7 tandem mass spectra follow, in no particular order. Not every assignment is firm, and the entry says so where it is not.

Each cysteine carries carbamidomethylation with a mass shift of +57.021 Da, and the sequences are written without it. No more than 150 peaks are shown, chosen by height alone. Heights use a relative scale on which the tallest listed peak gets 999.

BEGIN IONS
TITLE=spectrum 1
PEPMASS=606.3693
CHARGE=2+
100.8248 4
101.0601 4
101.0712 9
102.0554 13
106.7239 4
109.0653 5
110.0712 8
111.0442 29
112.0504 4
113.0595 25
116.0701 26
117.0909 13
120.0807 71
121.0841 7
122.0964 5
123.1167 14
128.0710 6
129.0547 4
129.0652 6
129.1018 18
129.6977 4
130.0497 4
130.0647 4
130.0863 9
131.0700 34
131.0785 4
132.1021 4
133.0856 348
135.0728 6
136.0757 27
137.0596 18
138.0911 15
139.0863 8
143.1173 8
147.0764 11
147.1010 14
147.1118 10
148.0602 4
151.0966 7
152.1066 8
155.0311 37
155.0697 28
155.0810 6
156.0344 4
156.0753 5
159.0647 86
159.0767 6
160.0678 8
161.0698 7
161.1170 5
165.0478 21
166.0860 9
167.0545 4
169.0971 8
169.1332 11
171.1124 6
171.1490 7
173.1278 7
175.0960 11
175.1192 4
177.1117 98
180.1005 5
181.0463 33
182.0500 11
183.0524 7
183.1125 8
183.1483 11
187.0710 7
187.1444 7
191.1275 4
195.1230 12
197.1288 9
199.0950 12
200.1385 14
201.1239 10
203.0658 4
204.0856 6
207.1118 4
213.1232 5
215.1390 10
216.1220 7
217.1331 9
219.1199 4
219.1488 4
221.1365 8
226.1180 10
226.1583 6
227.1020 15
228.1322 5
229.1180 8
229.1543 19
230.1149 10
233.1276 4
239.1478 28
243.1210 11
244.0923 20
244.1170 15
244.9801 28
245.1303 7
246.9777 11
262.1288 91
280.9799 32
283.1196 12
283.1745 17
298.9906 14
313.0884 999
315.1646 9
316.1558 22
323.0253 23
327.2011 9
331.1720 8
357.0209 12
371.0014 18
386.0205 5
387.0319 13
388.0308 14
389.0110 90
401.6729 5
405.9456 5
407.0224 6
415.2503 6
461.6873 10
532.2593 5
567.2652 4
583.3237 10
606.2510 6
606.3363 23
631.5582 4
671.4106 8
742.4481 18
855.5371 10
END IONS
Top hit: unassigned

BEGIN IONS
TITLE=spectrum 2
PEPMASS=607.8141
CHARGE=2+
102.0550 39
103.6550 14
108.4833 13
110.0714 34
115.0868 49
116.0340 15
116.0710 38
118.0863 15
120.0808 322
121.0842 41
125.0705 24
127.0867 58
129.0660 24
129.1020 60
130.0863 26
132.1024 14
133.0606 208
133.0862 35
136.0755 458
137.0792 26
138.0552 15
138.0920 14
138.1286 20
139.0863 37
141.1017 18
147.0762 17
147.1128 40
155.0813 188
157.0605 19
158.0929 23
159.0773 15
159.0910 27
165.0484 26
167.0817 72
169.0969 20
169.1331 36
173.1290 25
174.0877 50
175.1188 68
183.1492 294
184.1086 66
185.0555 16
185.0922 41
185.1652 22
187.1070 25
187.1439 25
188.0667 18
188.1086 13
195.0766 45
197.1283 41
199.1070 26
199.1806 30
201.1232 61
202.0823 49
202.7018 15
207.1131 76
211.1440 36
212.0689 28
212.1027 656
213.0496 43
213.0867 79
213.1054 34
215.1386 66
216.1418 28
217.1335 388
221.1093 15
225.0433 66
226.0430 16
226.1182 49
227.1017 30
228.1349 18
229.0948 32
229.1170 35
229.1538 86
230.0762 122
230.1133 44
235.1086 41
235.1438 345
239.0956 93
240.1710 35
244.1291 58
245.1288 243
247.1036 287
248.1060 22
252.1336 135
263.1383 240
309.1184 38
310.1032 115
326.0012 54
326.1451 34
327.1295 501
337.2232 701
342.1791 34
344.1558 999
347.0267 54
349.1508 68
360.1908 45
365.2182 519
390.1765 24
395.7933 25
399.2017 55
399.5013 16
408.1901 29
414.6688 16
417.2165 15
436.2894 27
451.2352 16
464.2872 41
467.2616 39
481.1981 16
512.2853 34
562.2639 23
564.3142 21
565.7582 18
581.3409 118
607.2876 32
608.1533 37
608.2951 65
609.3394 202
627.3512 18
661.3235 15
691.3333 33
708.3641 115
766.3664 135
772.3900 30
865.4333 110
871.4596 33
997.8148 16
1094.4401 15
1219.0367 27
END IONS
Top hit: unknown

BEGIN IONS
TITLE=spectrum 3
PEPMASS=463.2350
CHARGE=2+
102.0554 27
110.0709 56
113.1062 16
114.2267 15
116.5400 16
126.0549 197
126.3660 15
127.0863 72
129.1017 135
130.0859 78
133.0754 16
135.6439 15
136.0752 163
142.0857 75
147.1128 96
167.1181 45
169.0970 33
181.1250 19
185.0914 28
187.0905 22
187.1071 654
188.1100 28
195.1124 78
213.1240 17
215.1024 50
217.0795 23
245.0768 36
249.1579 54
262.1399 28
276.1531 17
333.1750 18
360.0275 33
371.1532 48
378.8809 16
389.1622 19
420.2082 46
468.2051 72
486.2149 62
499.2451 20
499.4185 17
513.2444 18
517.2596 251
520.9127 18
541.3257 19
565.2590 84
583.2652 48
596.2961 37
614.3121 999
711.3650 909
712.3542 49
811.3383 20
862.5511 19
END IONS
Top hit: DVPPPSADK
ID confidence: 98%
Close rivals: -
Annotated peaks: [(614.3121, "y6"), (711.3650, "y7"), (187.1071, "a2"), (517.2596, "y5"), (129.1017, "y1-H2O"), (147.1128, "y1"), (565.2590, "internal PPPSAD"), (130.0859, "y1-NH3"), (195.1124, "internal PP"), (468.2051, "internal PPSAD"), (215.1024, "b2"), (371.1532, "internal PSAD"), (420.2082, "y4"), (167.1181, "internal PP-CO"), (596.2961, "y6-H2O"), (185.0914, "internal PS"), (262.1399, "y2"), (188.1100, "a2 isotope"), (499.2451, "y5-H2O"), (333.1750, "y3")]

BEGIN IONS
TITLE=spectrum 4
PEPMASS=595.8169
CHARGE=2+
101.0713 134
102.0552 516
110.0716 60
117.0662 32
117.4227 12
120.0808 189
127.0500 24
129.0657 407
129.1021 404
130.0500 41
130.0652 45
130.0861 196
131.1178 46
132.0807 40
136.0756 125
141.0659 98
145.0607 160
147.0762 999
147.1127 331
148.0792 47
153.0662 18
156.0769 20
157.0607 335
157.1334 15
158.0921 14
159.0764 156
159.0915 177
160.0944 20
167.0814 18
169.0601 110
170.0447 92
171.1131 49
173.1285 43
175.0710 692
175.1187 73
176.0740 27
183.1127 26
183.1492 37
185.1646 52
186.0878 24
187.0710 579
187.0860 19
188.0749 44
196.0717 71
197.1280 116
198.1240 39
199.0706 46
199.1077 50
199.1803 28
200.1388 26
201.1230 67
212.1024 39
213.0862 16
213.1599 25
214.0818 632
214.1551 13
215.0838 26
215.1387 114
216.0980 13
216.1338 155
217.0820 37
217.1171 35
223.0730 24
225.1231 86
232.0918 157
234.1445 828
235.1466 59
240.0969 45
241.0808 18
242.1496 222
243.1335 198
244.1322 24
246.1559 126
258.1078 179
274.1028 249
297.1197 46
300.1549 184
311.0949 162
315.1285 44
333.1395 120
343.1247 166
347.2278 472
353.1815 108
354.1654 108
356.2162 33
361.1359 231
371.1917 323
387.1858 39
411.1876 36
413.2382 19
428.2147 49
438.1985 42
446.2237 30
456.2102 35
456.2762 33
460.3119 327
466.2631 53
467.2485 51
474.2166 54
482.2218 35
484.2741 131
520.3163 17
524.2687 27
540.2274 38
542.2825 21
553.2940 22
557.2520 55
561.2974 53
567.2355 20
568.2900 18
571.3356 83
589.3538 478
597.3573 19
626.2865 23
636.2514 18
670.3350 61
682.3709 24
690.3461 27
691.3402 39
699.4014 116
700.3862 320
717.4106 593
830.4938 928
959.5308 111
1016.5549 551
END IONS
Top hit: unassigned

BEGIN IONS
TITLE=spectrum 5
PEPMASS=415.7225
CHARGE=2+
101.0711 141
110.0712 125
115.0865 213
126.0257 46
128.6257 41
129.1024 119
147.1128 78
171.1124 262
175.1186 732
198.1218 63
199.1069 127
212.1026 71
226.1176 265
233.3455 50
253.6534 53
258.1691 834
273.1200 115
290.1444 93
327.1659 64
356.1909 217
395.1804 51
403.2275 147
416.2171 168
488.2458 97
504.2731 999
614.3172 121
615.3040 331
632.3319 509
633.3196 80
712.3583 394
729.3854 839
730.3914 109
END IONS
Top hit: TPQTIDR
ID confidence: 98%
Close rivals: -
Annotated peaks: [(504.2731, "y4"), (729.3854, "y6"), (175.1186, "y1"), (632.3319, "y5"), (712.3583, "y6-NH3"), (615.3040, "y5-NH3"), (226.1176, "internal PQ"), (171.1124, "a2"), (356.1909, "y6-H2O^2"), (403.2275, "y3"), (101.0711, "Q immonium"), (199.1069, "b2"), (614.3172, "y5-H2O"), (273.1200, "y2-NH3"), (730.3914, "y6 isotope"), (290.1444, "y2"), (327.1659, "b3"), (198.1218, "internal PQ-CO")]

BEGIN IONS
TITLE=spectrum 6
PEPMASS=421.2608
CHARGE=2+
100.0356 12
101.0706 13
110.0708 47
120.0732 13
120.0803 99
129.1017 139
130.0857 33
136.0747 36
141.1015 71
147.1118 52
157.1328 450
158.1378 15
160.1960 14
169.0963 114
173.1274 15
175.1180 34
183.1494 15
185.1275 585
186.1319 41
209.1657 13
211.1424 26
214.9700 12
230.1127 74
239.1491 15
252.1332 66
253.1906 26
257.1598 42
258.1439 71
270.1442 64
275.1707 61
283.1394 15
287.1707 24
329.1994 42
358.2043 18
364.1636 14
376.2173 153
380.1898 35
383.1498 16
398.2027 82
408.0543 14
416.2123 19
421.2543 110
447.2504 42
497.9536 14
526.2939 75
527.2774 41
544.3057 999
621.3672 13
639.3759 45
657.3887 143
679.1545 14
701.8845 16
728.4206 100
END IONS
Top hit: LAIPATQK
ID confidence: 99%
Close rivals: -
Annotated peaks: [(544.3057, "y5"), (185.1275, "b2"), (157.1328, "a2"), (376.2173, "y3"), (657.3887, "y6"), (129.1017, "y1-H2O"), (169.0963, "internal PA"), (728.4206, "y7"), (398.2027, "internal PATQ"), (526.2939, "y5-H2O"), (230.1127, "internal TQ"), (141.1015, "internal PA-CO"), (258.1439, "y2-NH3"), (252.1332, "internal PAT-H2O"), (270.1442, "internal PAT"), (275.1707, "y2"), (147.1118, "y1"), (639.3759, "y6-H2O"), (257.1598, "y2-H2O"), (329.1994, "y6^2"), (447.2504, "y4"), (527.2774, "y5-NH3"), (186.1319, "b2 isotope"), (130.0857, "y1-NH3"), (211.1424, "internal IP"), (358.2043, "y3-H2O"), (183.1494, "internal IP-CO"), (158.1378, "a2 isotope"), (101.0706, "Q immonium")]

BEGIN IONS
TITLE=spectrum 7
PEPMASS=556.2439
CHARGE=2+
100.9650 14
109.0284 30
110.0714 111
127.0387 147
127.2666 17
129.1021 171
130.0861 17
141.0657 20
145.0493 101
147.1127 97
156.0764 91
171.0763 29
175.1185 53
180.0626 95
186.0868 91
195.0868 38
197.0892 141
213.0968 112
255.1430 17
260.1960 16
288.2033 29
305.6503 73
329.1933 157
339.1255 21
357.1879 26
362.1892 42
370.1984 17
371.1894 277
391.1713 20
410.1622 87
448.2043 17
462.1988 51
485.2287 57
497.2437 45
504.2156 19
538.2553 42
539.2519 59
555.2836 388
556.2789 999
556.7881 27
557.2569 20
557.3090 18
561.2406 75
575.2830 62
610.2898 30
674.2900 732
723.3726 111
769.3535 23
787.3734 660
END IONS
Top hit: unknown

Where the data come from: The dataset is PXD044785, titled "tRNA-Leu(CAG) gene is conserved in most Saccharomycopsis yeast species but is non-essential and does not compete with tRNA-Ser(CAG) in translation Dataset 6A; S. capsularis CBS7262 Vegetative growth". The sample was prepared from Saccharomycopsis capsularis. The study asks whether the conserved tRNA-Leu(CAG) gene in Saccharomycopsis yeasts causes CUG codons to be translated as leucine, particularly during sporulation. This dataset profiles the proteome of vegetatively grown S. capsularis CBS7262. One sample was analysed as a fractionated digest and as a whole cell lysate, to check CUG codon translation by mass spectrometry. Proteins were subjected to digestion with trypsin. MS instrument: Q Exactive. The peak lists were processed by MaxQuant, which moves fragments of known charge to their 1+ m/z.